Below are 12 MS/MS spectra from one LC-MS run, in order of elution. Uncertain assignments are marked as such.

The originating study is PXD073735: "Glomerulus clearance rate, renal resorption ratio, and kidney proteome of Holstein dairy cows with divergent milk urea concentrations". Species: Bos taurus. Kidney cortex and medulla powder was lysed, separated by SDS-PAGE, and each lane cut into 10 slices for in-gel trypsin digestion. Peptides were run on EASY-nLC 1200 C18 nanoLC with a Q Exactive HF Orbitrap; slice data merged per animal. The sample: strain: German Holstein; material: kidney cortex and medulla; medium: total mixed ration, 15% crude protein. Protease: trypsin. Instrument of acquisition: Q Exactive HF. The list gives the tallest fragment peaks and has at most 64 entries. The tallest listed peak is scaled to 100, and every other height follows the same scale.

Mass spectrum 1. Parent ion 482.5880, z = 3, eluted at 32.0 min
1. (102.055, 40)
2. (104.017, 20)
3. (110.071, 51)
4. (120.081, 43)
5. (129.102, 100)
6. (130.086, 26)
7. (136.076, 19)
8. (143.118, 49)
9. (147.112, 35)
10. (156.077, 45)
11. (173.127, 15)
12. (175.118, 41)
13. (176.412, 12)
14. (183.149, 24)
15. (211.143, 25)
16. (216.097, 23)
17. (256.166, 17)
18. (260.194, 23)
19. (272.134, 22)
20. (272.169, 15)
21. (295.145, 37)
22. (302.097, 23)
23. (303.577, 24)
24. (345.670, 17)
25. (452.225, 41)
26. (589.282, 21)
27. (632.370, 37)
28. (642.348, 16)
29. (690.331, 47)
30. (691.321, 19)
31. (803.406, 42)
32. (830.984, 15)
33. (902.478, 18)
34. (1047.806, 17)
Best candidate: KDDALVITHYNR with an M+1 precursor 0.99
Share of listed intensity explained: 39%; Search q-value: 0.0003
Annotation: 110.071: H immonium, 136.076: Y immonium, 175.118: y1, 272.134: y2-NH3, 295.145: y4²⁺, 302.097: int(DDA), 345.670: y5²⁺, 452.225: y3, 589.282: y4, 642.348: b6, 690.331: y5, 803.406: y6, 902.478: y7

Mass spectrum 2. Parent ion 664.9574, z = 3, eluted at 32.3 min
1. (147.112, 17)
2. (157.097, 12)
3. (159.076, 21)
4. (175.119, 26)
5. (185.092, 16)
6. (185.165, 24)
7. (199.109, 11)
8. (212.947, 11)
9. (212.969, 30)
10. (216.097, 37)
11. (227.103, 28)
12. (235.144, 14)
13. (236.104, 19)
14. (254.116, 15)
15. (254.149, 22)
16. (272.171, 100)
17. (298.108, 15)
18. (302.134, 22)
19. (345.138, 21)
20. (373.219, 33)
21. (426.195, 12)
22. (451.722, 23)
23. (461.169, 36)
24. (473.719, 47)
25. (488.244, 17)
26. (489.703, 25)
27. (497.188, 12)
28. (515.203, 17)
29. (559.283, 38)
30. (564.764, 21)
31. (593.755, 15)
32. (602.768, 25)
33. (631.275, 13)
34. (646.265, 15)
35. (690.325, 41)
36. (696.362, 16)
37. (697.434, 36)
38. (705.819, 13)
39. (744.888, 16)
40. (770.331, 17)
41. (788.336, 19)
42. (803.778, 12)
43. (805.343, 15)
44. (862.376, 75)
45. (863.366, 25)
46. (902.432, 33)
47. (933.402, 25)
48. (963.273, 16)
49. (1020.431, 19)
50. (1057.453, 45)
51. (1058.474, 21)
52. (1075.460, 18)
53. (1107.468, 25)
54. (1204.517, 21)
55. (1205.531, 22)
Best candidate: SQEATEAAPSSAGDMADTPR with an M+1 precursor 0.99
Share of listed intensity explained: 52%; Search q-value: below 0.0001
Annotation: 157.097: int(PS-CO), 159.076: int(SA), 175.119: y1, 185.092: int(PS), 216.097: b2, 272.171: y2, 302.134: int(EAT), 345.138: b3, 373.219: y3, 488.244: y4, 515.203: int(PSSAGD), 559.283: y5, 593.755: y12-H2O²⁺, 602.768: y12²⁺, 646.265: b6, 690.325: y6, 770.331: b8-H2O, 788.336: b8, 805.343: y7, 862.376: y8, 933.402: y9, 1020.431: y10, 1107.468: y11, 1204.517: y12, 1205.531: y12 M+1

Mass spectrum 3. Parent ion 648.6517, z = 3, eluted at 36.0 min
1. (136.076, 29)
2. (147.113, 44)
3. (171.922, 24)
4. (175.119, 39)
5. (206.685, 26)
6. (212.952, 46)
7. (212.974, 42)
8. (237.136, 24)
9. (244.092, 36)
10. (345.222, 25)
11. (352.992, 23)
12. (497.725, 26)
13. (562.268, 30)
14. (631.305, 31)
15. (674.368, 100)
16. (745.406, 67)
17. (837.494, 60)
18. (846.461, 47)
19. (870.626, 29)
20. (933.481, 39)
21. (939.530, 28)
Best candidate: QDVHVSQDTSTAGVEEIK with an M+1 precursor 0.90
Share of listed intensity explained: 47%; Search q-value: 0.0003
Annotation: 147.113: y1, 237.136: int(VH), 244.092: b2, 562.268: b5-NH3, 674.368: y6, 745.406: y7, 846.461: y8, 933.481: y9

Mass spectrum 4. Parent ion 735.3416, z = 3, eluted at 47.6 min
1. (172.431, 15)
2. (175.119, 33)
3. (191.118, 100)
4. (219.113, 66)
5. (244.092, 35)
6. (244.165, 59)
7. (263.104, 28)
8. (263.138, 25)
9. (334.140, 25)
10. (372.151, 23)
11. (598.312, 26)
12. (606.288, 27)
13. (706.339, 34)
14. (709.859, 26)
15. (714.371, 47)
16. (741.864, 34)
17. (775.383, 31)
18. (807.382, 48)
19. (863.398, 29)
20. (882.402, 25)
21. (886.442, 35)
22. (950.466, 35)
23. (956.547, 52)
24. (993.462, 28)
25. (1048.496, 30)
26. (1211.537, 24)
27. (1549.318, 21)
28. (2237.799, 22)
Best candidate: AFDQQMASLVTEHM(+15.99)AGHGTR with an M+1 precursor 0.85 / another sequence or form 0.15
Share of listed intensity explained: 62%; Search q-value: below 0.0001
Annotation: 175.119: y1, 191.118: a2, 219.113: b2, 244.092: int(DQ), 263.104: int(FD), 334.140: b3, 372.151: int(DQQ), 598.312: y6, 606.288: y11²⁺, 706.339: y13²⁺, 709.859: y14-CH4SO²⁺, 741.864: y14²⁺, 775.383: y15-CH4SO²⁺, 807.382: y15²⁺, 882.402: y8, 1048.496: y10-CH4SO, 1211.537: y11

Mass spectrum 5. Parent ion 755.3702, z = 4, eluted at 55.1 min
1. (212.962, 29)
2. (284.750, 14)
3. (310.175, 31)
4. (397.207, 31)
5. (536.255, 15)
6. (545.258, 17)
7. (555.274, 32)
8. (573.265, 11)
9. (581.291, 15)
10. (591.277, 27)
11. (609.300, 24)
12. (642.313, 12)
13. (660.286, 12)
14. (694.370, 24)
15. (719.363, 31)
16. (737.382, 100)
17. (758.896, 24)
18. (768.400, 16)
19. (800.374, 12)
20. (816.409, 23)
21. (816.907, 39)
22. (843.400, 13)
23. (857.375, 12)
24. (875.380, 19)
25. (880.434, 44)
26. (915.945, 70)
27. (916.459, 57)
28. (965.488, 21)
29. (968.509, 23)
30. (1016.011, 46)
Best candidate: none found

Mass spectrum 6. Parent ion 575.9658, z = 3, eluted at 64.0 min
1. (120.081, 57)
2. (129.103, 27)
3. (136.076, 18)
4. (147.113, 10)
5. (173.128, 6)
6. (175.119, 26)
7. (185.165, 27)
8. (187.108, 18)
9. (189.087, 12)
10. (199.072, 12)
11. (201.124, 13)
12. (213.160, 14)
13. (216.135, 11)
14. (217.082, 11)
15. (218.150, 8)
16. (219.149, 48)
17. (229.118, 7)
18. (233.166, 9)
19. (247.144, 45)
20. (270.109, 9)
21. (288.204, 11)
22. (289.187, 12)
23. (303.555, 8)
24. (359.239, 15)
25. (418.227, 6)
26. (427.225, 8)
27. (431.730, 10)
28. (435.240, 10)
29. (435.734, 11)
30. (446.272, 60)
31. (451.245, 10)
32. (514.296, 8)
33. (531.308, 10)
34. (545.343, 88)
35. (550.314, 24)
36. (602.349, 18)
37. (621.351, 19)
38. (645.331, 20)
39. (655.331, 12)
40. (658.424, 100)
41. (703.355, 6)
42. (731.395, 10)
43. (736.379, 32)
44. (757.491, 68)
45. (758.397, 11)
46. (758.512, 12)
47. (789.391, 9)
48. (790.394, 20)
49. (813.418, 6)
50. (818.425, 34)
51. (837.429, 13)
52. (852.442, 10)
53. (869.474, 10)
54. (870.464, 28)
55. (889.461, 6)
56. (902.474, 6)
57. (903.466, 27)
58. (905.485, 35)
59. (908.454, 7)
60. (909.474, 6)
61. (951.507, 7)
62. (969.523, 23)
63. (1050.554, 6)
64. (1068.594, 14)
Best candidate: RFFVADTASEALEAAK 0.99
Precursor error: +1.3 ppm; Share of listed intensity explained: 28%; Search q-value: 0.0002
Annotation: 120.081: F immonium, 129.103: y1-H2O, 147.113: y1, 201.124: y2-NH3, 218.150: y2, 289.187: y3, 418.227: y4, 451.245: b3, 514.296: y5-NH3, 531.308: y5, 550.314: b4, 602.349: y6, 621.351: b5, 703.355: y14-NH3²⁺, 731.395: y7, 736.379: b6, 790.394: b15²⁺, 818.425: y8, 837.429: b7, 889.461: y9, 908.454: b8

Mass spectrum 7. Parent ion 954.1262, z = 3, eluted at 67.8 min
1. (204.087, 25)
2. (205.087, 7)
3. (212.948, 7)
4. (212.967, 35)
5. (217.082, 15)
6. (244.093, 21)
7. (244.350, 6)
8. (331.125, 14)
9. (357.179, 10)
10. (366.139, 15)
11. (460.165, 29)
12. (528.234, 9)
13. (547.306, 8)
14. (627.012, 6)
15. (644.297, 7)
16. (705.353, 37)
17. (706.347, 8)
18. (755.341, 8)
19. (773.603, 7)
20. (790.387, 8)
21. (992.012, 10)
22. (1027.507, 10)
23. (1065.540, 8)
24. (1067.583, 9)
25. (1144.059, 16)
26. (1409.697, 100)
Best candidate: SENEIASFSLDSAVPGVESQHQITEGK with an M+1 precursor 0.90
Share of listed intensity explained: 60%; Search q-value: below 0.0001
Annotation: 217.082: b2, 244.093: int(EN), 331.125: b3, 357.179: int(NEI), 460.165: b4, 547.306: y5, 705.353: y13²⁺, 1027.507: y9, 1144.059: y22²⁺, 1409.697: y13

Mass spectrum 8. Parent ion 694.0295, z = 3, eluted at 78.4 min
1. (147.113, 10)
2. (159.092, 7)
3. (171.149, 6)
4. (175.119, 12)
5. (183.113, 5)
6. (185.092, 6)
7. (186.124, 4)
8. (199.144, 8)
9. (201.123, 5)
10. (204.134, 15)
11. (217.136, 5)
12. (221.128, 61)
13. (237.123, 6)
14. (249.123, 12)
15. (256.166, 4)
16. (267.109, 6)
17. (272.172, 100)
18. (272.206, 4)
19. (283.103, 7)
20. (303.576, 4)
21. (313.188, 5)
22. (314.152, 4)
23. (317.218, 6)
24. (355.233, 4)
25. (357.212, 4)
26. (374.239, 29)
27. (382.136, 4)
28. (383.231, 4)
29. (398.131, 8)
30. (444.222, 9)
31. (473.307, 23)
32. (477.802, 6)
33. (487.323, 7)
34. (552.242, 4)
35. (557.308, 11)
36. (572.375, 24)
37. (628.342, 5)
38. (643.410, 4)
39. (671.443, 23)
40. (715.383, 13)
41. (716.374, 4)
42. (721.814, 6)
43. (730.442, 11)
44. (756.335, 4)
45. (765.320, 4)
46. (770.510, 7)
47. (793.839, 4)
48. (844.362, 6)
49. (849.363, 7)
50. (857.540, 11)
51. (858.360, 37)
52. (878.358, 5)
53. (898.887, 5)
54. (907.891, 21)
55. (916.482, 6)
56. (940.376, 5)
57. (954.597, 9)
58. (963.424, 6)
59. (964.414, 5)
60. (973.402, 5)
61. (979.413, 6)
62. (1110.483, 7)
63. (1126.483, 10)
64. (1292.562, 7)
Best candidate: TFYGLH(+15.99)EDFPSVVVVGLGK 0.65 / another sequence or form 0.35
Annotation: 147.113: y1, 186.124: y2-H2O, 204.134: y2, 221.128: a2, 249.123: b2, 256.166: int(VVG), 317.218: y3, 355.233: int(VVVG), 357.212: y4-NH3, 374.239: y4, 383.231: int(PSVV), 398.131: int(H(+15.99)ED), 473.307: y5, 477.802: y10²⁺, 572.375: y6, 671.443: y7, 770.510: y8, 857.540: y9, 916.482: y17²⁺, 954.597: y10, 979.413: b8, 1126.483: b9, 1292.562: b11-H2O

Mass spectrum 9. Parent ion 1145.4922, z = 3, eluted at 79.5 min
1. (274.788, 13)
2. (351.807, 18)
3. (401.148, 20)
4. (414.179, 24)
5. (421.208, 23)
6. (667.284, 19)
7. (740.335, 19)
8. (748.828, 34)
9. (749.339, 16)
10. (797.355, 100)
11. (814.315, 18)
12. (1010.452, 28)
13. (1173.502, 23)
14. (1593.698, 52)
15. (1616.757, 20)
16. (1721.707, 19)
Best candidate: C(+71.04)EYLM(+15.99)ELMTPAAC(+71.04)PEPPPEYPVEGDHDEL with an M+1 precursor 0.30 / C(+71.04)EYLMELM(+15.99)TPAAC(+71.04)PEPPPEYPVEGDHDEL with an M+1 precursor 0.25 / another sequence or form 0.45
Positional isomers that this scan does not fully resolve.
Annotation for the leading candidate: 401.148: int(C(+71.04)PE), 414.179: int(PAAC(+71.04)), 421.208: int(PEPP), 748.828: y13²⁺, 797.355: y14²⁺, 814.315: y7, 1173.502: y10, 1593.698: y14

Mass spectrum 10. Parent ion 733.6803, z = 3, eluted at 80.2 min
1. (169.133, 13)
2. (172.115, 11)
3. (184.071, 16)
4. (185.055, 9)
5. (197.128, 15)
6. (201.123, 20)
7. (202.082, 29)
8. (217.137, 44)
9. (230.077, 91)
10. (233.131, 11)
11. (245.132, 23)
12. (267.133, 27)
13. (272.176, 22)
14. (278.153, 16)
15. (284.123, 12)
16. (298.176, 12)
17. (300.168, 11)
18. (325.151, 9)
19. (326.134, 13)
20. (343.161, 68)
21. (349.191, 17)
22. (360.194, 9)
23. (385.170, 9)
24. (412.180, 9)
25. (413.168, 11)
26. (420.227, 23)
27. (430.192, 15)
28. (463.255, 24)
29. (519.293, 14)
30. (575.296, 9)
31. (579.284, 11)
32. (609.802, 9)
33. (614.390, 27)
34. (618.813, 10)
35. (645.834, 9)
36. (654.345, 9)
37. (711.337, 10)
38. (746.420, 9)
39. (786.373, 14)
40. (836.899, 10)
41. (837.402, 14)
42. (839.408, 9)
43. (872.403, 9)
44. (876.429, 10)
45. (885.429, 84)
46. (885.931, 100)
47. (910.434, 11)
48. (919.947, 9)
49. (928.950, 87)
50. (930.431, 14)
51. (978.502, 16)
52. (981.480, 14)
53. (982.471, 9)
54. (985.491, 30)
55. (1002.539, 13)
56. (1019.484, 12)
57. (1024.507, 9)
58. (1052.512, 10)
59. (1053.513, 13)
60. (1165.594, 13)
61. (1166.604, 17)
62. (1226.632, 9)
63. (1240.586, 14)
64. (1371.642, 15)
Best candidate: NDLSPTTVMSEGAQNIVAAMK, carrying a sodium ion in place of a proton (+21.982 Da) at an undetermined site 0.90
Annotation: 201.123: int(LS), 202.082: a2, 230.077: b2, 278.153: y2, 298.176: int(LSP), 325.151: b3-H2O, 326.134: b3-NH3, 343.161: b3, 349.191: y3, 412.180: b4-H2O, 413.168: b4-NH3, 420.227: y4, 430.192: b4, 519.293: y5, 711.337: b7-H2O, 746.420: y7, 786.373: y15²⁺, 836.899: y16²⁺, 837.402: y16²⁺ M+1, 876.429: y17-H2O²⁺, 885.429: y17²⁺, 885.931: y17²⁺ M+1, 919.947: y18-H2O²⁺, 928.950: y18²⁺, 985.491: y19²⁺, 1002.539: y10, 1240.586: y12, 1371.642: y13

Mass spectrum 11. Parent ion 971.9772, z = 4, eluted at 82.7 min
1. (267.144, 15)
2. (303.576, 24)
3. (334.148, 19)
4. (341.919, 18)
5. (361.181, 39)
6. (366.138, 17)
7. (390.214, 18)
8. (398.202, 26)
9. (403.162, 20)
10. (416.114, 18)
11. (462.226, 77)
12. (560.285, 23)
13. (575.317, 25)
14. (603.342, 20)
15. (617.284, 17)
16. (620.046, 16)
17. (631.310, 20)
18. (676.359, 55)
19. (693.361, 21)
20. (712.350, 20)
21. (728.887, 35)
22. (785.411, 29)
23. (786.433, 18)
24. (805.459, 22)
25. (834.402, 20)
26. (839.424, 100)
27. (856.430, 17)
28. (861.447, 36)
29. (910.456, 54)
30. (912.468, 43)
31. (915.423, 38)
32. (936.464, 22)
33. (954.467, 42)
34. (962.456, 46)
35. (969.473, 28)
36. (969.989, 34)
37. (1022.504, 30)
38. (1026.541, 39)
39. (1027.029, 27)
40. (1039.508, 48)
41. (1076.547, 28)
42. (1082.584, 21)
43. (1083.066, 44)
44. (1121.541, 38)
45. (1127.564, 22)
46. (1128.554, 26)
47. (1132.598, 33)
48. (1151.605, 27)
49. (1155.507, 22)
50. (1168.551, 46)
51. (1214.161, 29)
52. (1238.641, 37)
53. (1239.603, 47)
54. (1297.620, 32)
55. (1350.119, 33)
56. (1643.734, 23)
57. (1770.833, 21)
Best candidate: AMAEINERPIIFALSNPTAQAEC(+71.04)TAEEAYTLTEGR with an M+3 precursor 0.85 / another sequence or form 0.15
Share of listed intensity explained: 41%; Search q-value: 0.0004
Annotation: 361.181: y3, 398.202: int(PTAQ), 403.162: b4, 462.226: y4, 575.317: y5, 676.359: y6, 693.361: b12²⁺, 728.887: b13²⁺, 785.411: b14²⁺, 839.424: y7, 910.456: y8, 915.423: b8, 1039.508: y9, 1168.551: y10, 1238.641: b11, 1239.603: y11, 1643.734: y14

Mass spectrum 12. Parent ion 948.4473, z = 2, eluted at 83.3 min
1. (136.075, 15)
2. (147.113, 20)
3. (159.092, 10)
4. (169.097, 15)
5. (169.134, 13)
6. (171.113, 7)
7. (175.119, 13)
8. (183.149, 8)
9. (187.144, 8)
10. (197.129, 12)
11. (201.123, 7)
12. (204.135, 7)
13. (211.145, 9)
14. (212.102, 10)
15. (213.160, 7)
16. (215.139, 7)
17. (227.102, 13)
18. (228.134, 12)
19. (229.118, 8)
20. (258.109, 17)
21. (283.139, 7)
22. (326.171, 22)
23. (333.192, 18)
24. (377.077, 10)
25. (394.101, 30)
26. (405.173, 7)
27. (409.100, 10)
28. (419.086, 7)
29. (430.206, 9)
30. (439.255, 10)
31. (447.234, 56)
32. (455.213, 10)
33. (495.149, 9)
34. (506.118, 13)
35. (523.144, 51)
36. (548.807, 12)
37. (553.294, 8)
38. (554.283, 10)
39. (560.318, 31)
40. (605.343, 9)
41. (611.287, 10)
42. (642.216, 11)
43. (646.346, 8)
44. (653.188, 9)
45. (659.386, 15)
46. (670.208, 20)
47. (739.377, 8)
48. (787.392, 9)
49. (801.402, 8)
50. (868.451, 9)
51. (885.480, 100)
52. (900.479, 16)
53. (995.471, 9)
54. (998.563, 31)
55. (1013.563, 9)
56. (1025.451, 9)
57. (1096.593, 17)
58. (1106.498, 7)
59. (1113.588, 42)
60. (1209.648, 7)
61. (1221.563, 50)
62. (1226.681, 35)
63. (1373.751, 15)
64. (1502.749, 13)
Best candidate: NC(+47.98)QEFLDLPEVINWK 0.85 / another sequence or form 0.15
Precursor error: +1.5 ppm; Share of listed intensity explained: 69%; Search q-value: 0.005
Annotation: 147.113: y1, 159.092: W immonium, 183.149: int(LP-CO), 201.123: int(LD-CO), 211.145: int(LP), 213.160: int(VI), 227.102: int(PE), 228.134: int(IN), 229.118: int(LD), 258.109: int(QE), 326.171: int(DLP), 333.192: y2, 377.077: b3-NH3, 394.101: b3, 405.173: int(QEF), 409.100: int(C(+47.98)QE), 430.206: y3-NH3, 439.255: int(LDLP), 447.234: y3, 455.213: int(DLPE), 495.149: a4, 506.118: b4-NH3, 523.144: b4, 553.294: int(PEVIN), 560.318: y4, 642.216: a5, 653.188: b5-NH3, 659.386: y5, 670.208: b5, 739.377: int(PEVINW), 868.451: y7-NH3, 885.480: y7, 998.563: y8, 1113.588: y9, 1209.648: y10-NH3, 1226.681: y10, 1373.751: y11